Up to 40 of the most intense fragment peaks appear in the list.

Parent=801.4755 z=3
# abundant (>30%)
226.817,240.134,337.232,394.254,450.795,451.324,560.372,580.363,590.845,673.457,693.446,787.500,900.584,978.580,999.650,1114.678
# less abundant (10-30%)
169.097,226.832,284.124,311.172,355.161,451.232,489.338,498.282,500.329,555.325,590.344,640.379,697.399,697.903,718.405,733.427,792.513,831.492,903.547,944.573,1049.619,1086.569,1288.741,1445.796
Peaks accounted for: 169.097: internal PA, 240.134: internal PAA, 284.124: internal DPA, 311.172: internal PAAA, 355.161: internal DPAA, 451.324: y1, 489.338: b2, 560.372: b3, 580.363: y2, 673.457: b4, 693.446: y3, 787.500: b5, 792.513: y4, 900.584: b6, 903.547: y5-H2O, 978.580: y6, 999.650: b7, 1049.619: y7, 1114.678: b8, 1288.741: y10
Leading candidate: [TMTpro]-ALAINLVDPAAAGT[Formyl]VIEK[TMTpro]
Reliability: 0.90
Modified residues: a TMTpro tag on the N-terminus, formylation on T14 and a TMTpro tag on K18 | Formula: C96[13C]14H186N22[15N]4O32 | Calculated mass: 2401.4078 Da | Mass error: -1.3 ppm | Share of listed intensity explained: 66% | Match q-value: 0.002 | Order not fixed by the main ion series: A1-L2, P9-A11, G13-T14

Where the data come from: Cleaved with trypsin. For these measurements the instrument was Orbitrap Fusion Lumos.